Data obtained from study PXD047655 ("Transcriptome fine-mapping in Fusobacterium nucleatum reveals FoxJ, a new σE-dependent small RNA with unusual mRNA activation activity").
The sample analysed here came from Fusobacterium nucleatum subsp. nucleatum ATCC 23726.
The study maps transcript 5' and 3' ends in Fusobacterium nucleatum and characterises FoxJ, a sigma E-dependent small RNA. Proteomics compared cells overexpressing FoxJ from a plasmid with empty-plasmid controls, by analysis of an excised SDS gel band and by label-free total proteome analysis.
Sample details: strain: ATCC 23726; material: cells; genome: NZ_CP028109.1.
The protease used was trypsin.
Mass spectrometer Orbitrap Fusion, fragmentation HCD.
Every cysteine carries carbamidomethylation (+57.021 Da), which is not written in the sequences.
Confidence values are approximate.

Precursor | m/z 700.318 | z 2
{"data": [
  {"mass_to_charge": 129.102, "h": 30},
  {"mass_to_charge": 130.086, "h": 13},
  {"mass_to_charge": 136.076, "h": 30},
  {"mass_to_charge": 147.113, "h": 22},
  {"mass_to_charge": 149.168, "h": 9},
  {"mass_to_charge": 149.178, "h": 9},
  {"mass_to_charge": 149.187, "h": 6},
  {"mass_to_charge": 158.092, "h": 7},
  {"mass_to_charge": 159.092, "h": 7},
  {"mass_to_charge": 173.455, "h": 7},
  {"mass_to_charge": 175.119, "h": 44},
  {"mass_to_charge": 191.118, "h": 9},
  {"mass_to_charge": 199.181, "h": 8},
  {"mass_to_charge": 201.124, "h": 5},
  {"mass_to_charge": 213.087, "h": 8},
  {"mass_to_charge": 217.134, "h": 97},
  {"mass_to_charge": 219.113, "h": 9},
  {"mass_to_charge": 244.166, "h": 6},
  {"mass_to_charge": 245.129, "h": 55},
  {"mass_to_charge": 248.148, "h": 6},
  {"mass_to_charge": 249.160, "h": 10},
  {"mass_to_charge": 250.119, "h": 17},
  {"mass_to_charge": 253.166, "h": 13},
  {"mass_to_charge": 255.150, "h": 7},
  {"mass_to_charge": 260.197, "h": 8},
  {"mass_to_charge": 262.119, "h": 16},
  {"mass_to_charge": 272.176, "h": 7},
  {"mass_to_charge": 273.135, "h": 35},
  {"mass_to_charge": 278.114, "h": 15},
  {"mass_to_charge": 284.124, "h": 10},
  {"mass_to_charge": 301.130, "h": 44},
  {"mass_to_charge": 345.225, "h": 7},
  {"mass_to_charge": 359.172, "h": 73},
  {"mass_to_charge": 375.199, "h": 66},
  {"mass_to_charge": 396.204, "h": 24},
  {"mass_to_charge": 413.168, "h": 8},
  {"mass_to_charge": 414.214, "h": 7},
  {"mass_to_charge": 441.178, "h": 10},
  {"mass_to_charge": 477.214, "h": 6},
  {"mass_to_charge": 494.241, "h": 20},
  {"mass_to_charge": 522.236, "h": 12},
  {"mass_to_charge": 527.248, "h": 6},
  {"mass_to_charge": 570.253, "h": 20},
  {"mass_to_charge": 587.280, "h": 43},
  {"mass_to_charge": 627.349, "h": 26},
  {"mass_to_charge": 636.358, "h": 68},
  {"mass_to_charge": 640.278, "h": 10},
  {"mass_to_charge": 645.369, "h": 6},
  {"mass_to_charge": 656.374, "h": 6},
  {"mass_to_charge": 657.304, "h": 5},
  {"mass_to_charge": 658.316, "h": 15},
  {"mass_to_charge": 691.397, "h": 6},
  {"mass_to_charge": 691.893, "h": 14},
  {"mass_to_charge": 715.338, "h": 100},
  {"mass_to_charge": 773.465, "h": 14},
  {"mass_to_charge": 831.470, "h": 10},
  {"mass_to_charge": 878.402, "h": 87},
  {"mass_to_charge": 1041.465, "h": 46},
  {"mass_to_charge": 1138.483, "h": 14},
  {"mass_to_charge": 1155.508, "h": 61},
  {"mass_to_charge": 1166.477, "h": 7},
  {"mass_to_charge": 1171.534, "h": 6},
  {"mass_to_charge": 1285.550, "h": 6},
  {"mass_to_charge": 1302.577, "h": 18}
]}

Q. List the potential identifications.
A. {"PFNYYGAPDAER": "high"}

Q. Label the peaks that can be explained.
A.
| m/z | ion |
|---|---|
| 175.12 | y1 +R |
| 375.20 | y3 +AE |
| 587.28 | y5 +PD |
| 658.32 | y6 +A |
| 715.34 | y7 +G |
| 878.40 | y8 +Y |
| 1041.47 | y9 +Y |
| 1155.51 | y10 +N |
| 1302.58 | y11 +F |
| 245.13 | b2 +PF |
| 359.17 | b3 +N |
| 522.24 | b4 +Y |
| 158.09 | y1-NH3 |
| 570.25 | y5-NH3 |
| 1138.48 | y10-NH3 |
| 1285.55 | y11-NH3 |
| 217.13 | a2 |
| 494.24 | a4 |
| 213.09 | PD internal |
| 250.12 | NY-CO internal |
| 262.12 | FN internal |
| 278.11 | NY internal |
| 284.12 | APD internal |
| 413.17 | PDAE internal |
| 441.18 | NYY internal |
| 136.08 | imm Y |

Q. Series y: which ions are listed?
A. y1, y3, y5, y6, y7, y8, y9, y10 and y11.

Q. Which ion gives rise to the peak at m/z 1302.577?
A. The m/z 1302.577 peak is y11, meaning the last 11 residues (FNYYGAPDAER), charge 1+.

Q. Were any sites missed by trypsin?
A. No, none.